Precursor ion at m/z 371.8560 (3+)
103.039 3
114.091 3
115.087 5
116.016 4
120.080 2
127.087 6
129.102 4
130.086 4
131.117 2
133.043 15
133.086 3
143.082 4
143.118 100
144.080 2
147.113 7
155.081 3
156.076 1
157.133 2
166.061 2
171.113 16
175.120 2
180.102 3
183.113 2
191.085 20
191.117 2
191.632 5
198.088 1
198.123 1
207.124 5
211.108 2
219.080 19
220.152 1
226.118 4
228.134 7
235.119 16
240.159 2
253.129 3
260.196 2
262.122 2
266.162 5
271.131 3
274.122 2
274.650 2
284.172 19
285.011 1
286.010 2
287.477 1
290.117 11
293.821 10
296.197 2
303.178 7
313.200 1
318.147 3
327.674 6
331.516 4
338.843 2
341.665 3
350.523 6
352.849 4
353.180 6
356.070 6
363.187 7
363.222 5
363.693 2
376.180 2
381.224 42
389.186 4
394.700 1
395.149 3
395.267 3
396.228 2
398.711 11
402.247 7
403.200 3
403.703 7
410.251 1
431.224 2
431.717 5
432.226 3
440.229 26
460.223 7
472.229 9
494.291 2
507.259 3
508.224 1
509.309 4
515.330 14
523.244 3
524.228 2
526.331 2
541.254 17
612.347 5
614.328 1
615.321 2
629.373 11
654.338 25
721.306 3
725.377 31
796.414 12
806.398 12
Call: GLM(+15.99)AALC(+57.02)PHK [99%]
Modifications: oxidation on M3 and carbamidomethylation on C7; Elemental formula: C47H80N14O13S2; Theoretical neutral mass: 1112.5471 Da; Backbone bonds with an ion: 9 of 9; Protein match: Monocyte differentiation antigen CD14 (CD14, P08571); Precursor neutral mass: 1112.546 Da; Order not shown by the fragments: none
Ions assigned:
115.087	int. AA-CO
129.102	y1-H2O
130.086	y1-NH3
133.043	imm. C(cam)
143.082	int. AA
143.118	a2
147.113	y1
171.113	b2
191.085	int. M(+15.99)A-CO
191.117	y3++
207.124	int. PH-CO
219.080	int. M(+15.99)A
235.119	int. PH
266.162	y2-H2O
271.131	y4++
274.122	int. LC(+57.02)
284.172	y2
290.117	int. M(+15.99)AA
318.147	b3
327.674	y5++
350.523	precursor-CH4SO+++
352.849	y9+++
381.224	y3
389.186	b4
395.149	int. C(+57.02)PH
398.711	y7++
403.200	int. LM(+15.99)AA
432.226	a5
440.229	y8-CH4SO++
460.223	b5
472.229	y8++
509.309	b6-CH4SO
523.244	y4-H2O
524.228	y4-NH3
541.254	y4
654.338	y5
725.377	y6
796.414	y7

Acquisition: The biological source of the sample is Homo sapiens. Proteins were proteolysed with trypsin. Precursors were fragmented using HCD.